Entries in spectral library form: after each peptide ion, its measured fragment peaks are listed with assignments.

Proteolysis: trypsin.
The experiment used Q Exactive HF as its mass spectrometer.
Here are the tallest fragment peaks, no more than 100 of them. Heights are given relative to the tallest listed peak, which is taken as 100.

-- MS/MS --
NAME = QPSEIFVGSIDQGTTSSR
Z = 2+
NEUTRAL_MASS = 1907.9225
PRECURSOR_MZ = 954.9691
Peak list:
m/z 120.0807 (45) = F immonium
m/z 126.0551 (10)
m/z 127.0862 (15)
m/z 129.1024 (42)
m/z 130.0498 (10)
m/z 136.0758 (31)
m/z 138.0542 (9)
m/z 141.1020 (9)
m/z 144.4525 (7)
m/z 147.0746 (6)
m/z 153.0655 (7)
m/z 155.0811 (19)
m/z 156.0761 (11)
m/z 159.0911 (9)
m/z 167.0814 (13) = PS-H2O internal
m/z 169.0959 (14)
m/z 169.1331 (8)
m/z 171.0756 (11) = TS-H2O internal
m/z 171.1124 (9)
m/z 175.1190 (36) = y1
m/z 180.1126 (15)
m/z 181.0965 (11)
m/z 185.0462 (7)
m/z 185.0916 (13) = PS internal
m/z 187.0695 (9)
m/z 188.7172 (6)
m/z 189.0856 (15) = TS internal
m/z 198.0852 (7)
m/z 198.1236 (7) = a2
m/z 199.0707 (24) = SE-H2O internal
m/z 201.1229 (14) = SI internal
m/z 204.0858 (12)
m/z 208.1083 (49) = b2-H2O
m/z 209.0925 (23) = b2-NH3
m/z 209.3229 (7)
m/z 213.0833 (7)
m/z 215.1397 (13)
m/z 217.0820 (81) = SE internal
m/z 219.1486 (9) = FV-CO internal
m/z 226.1173 (14) = b2
m/z 227.1026 (10)
m/z 244.1291 (9) = VGS internal
m/z 245.0760 (9)
m/z 247.1436 (7) = FV internal
m/z 261.1576 (7) = IF internal
m/z 268.1272 (9)
m/z 276.1334 (9)
m/z 278.1133 (7)
m/z 284.1239 (9)
m/z 284.1587 (13)
m/z 295.1404 (14) = b3-H2O
m/z 296.1238 (26) = b3-NH3
m/z 314.1347 (13) = PSE internal
m/z 315.1284 (11)
m/z 327.1635 (7)
m/z 330.1652 (14) = SEI internal
m/z 349.3678 (7)
m/z 355.1589 (9)
m/z 361.2239 (9)
m/z 379.1571 (17)
m/z 382.2082 (7)
m/z 397.1692 (19)
m/z 407.1546 (24)
m/z 421.0855 (7)
m/z 424.1818 (23) = b4-H2O
m/z 425.1659 (75) = b4-NH3
m/z 429.2278 (7)
m/z 450.2328 (9) = y4
m/z 492.2451 (11)
m/z 509.2681 (12)
m/z 510.2573 (22)
m/z 526.2291 (8)
m/z 537.2619 (12) = b5-H2O
m/z 538.2500 (52) = b5-NH3
m/z 608.2968 (13) = y6
m/z 684.3307 (11) = b6-H2O
m/z 685.3068 (8) = b6-NH3
m/z 718.3396 (8) = y7-H2O
m/z 719.3360 (13) = y7-NH3
m/z 736.3588 (83) = y7
m/z 753.3555 (10)
m/z 783.3922 (11) = b7-H2O
m/z 851.3806 (20) = y8
m/z 885.5057 (8)
m/z 888.4537 (7)
m/z 945.9647 (17) = precursor-H2O^2
m/z 946.4561 (27) = precursor-NH3^2
m/z 964.4708 (11) = y9
m/z 1051.5010 (22) = y10
m/z 1052.4886 (8)
m/z 1055.5690 (18)
m/z 1056.5411 (7)
m/z 1108.5194 (100) = y11
m/z 1155.5575 (11) = b11-H2O
m/z 1160.5713 (8)
m/z 1207.5822 (39) = y12
m/z 1354.6539 (44) = y13
m/z 1468.7683 (8)
m/z 1683.7926 (16) = y16
Match probability: 99%

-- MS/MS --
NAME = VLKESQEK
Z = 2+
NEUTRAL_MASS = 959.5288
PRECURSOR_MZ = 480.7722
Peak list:
m/z 121.2907 (3)
m/z 129.0668 (3)
m/z 129.1024 (100) = y1-H2O
m/z 130.0864 (12) = y1-NH3
m/z 136.0758 (8)
m/z 147.1127 (13) = y1
m/z 156.0767 (4)
m/z 158.0923 (5)
m/z 171.0763 (4)
m/z 175.1192 (27)
m/z 181.0612 (4)
m/z 185.1648 (42) = a2
m/z 192.1020 (5)
m/z 195.1125 (4)
m/z 199.0714 (6)
m/z 213.1595 (5) = b2
m/z 215.1386 (3)
m/z 216.0981 (24)
m/z 218.4435 (3)
m/z 226.0825 (8)
m/z 240.1337 (10)
m/z 242.1863 (8)
m/z 244.0927 (22)
m/z 244.1663 (5)
m/z 255.1438 (4)
m/z 258.1438 (10) = y2-H2O
m/z 266.1602 (3)
m/z 272.1720 (4)
m/z 276.1553 (12) = y2
m/z 286.1378 (4)
m/z 309.1173 (4)
m/z 327.1286 (4) = ESQ-H2O internal
m/z 344.3811 (3)
m/z 345.1383 (6) = ESQ internal
m/z 345.1799 (3)
m/z 357.1758 (4)
m/z 358.7098 (6)
m/z 363.3922 (2)
m/z 371.2178 (3)
m/z 374.6901 (3)
m/z 387.1912 (6) = y3-NH3
m/z 404.2147 (4) = y3
m/z 412.1945 (3)
m/z 420.1880 (3)
m/z 428.2141 (3)
m/z 438.2031 (4)
m/z 458.2472 (12)
m/z 473.2360 (6) = y4-H2O
m/z 491.2464 (22) = y4
m/z 569.2800 (5)
m/z 586.3071 (13)
m/z 602.2761 (10) = y5-H2O
m/z 603.3379 (6)
m/z 620.2880 (42) = y5
m/z 622.3029 (3)
m/z 662.3835 (3)
m/z 699.3846 (8)
m/z 716.4053 (4)
m/z 730.3732 (5) = y6-H2O
m/z 731.3558 (4) = y6-NH3
m/z 748.3829 (47) = y6
m/z 803.3979 (5)
m/z 861.4615 (10) = y7
Match probability: 99%